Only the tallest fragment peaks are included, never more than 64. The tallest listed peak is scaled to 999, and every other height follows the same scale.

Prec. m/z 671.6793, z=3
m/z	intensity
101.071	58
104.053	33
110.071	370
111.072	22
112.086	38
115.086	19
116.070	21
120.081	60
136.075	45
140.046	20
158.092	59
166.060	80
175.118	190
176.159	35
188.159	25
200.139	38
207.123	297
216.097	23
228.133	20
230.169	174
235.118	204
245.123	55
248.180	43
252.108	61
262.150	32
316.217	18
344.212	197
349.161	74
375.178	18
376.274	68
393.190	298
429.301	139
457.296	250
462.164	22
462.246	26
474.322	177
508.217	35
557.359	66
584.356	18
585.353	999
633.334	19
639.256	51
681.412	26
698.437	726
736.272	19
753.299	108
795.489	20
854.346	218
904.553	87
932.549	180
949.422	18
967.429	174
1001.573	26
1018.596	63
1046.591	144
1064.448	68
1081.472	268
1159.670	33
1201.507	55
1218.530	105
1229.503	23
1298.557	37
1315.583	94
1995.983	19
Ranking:
1. [+229.1629]-NIQLPHNLTNMDMSR: firm
Modified residues: a TMT 6/10/11-plex tag on the N-terminus; Molecular formula: C81[13C]4H142N25[15N]O26S2; Calculated monoisotopic mass: 2012.0135 Da; Precursor mass error: +1.3 ppm; Share of listed intensity explained: 90%; Backbone bonds with an ion: 14 of 14; Neutral mass: 2012.016 Da; Order taken from the database: none
Labelled peaks: 175.118 y1, 262.150 y2, 393.190 y3, 508.217 y4, 639.256 y5, 753.299 y6, 854.346 y7, 967.429 y8, 1081.472 y9, 1218.530 y10, 1315.583 y11, 344.212 b1, 457.296 b2, 585.353 b3, 698.437 b4, 795.489 b5, 932.549 b6, 1046.591 b7, 1159.670 b8, 158.092 y1-NH3, 245.123 y2-NH3, 375.178 y3-H2O, 736.272 y6-NH3, 949.422 y8-H2O, 1064.448 y9-NH3, 1201.507 y10-NH3, 1298.557 y11-NH3, 681.412 b4-NH3, 316.217 a1, 429.301 a2, 557.359 a3, 904.553 a6, 1018.596 a7, 200.139 int. NL-CO, 207.123 int. PH-CO, 216.097 int. TN, 228.133 int. NL, 235.118 int. PH, 252.108 int. HN, 349.161 int. PHN, 462.164 int. TNMD, 462.246 int. LPHN, 101.071 imm(Q), 104.053 imm(M), 110.071 imm(H), 112.086 imm(R-NH3), 230.169 whole tag

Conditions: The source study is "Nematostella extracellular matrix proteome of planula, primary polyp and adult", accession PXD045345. Organism of origin: Nematostella vectensis. Experimental condition: material: decellularized mesoglea (extracellular matrix). The protein sample was treated with trypsin for digestion. MS instrument: Q Exactive.